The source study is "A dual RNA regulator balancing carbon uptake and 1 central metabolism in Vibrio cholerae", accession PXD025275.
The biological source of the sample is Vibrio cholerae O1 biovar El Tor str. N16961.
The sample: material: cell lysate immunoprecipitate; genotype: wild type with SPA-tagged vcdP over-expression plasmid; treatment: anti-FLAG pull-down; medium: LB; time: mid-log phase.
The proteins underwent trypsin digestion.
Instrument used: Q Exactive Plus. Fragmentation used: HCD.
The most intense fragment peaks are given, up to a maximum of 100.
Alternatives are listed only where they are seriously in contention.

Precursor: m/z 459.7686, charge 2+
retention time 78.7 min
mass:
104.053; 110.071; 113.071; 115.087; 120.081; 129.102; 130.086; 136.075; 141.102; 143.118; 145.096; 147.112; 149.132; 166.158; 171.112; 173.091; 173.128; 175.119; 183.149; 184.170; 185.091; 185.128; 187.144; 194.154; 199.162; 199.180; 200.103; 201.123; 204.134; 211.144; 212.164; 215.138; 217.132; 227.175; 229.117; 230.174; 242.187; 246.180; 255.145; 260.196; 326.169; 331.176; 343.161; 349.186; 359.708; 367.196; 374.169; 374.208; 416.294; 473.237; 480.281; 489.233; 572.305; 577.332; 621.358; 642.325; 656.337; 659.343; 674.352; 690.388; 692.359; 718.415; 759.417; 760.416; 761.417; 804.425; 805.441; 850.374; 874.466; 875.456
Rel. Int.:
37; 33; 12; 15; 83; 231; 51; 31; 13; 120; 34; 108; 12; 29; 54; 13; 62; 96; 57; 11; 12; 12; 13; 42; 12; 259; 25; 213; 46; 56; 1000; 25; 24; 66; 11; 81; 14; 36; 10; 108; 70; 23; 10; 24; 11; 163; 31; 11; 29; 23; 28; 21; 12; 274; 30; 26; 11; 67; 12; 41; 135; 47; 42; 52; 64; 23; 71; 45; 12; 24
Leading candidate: LLDPLYGK [firm, 99%]
Matched intensity: 35%
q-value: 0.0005
Source protein: Spermidine/putrescine transport system permease protein PotB (VC_1427, Q9KS34)
Protein positions: 57-64
Residues the ladder does not order: none
Annotation:
| m/z | ion |
|---|---|
| 577.332 | y5 |
| 199.180 | a2 |
| 129.102 | y1-H2O |
| 367.196 | y3 |
| 692.359 | y6 |
| 147.112 | y1 |
| 805.441 | y7 |
| 326.169 | int LDP |
| 227.175 | b2 |
| 130.086 | y1-NH3 |
| 204.134 | y2 |
| 136.075 | Imm-Y |
| 480.281 | y4 |
| 349.186 | y3-H2O |
| 489.233 | int DPLY |
| 674.352 | y6-H2O |
| 374.208 | int PLY |